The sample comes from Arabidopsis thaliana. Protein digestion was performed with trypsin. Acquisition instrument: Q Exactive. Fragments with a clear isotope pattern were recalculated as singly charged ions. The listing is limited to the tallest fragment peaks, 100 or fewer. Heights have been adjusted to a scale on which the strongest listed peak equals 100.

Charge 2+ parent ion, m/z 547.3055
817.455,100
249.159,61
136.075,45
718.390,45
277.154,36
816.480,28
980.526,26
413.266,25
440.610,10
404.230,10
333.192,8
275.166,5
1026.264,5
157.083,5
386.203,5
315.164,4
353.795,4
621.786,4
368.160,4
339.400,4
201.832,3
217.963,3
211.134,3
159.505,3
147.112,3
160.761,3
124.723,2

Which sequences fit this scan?
LYVSNLAWK
Conf.: 0.99

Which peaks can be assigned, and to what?
y(1)+ 147.112
y(2)+ 333.192
y(3)+ 404.230
y(6)+ 718.390
y(7)+ 817.455
y(8)+ 980.526
b(2)+ 277.154
a(2)+ 249.159
SNL internal 315.164
SNLA internal 386.203
imm(Y) 136.075

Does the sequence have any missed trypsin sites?
Missed sites: 0.

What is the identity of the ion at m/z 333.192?
Peak at m/z 333.192, assigned y(2)+: the last 2 residues (WK), charge 1+.

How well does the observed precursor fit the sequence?
m/z (calc) = 547.3057; error = -0.3 ppm.

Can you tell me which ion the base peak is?
The m/z 817.455 peak is y(7)+, meaning the last 7 residues (VSNLAWK), charge 1+.